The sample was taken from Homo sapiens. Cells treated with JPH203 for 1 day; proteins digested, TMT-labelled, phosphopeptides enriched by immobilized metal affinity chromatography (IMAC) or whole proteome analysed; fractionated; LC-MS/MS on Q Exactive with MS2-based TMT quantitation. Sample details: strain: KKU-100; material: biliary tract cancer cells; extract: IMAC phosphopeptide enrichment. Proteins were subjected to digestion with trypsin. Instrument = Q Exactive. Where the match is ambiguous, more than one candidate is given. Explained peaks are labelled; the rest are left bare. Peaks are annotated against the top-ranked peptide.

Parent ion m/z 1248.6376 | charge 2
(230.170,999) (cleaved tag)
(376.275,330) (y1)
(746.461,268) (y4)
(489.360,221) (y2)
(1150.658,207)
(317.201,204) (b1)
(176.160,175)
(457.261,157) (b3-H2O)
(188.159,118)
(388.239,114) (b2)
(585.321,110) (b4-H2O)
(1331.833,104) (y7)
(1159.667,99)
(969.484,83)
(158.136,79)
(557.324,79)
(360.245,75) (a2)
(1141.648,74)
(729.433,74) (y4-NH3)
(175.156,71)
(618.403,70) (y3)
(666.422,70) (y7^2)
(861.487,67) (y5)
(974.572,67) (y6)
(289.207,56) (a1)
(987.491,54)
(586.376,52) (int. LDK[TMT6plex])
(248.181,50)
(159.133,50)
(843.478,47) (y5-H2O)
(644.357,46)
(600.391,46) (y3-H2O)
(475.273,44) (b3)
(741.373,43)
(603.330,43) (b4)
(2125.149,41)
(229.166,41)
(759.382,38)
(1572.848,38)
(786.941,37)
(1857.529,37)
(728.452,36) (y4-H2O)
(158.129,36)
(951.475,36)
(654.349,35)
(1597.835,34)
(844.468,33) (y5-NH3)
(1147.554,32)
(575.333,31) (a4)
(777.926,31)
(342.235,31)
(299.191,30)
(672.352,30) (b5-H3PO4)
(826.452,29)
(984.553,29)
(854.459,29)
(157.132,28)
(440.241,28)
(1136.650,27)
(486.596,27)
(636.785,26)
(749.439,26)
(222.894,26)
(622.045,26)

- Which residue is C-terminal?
  Lysine [K].

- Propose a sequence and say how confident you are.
  [TMT6plex]-SASQS[Phospho]S[Phospho]LDK[TMT6plex]LDQELK[TMT6plex]
Estimated confidence: 98%
Next best: none close

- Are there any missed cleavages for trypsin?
  The sequence shows 1: after K9.

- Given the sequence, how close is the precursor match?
  From the calculated m/z, 1248.6338, an error of +3.1 ppm follows.

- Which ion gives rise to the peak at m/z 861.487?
  Identity of m/z 861.487: y5 - the last 5 residues (DQELK), charge 1+.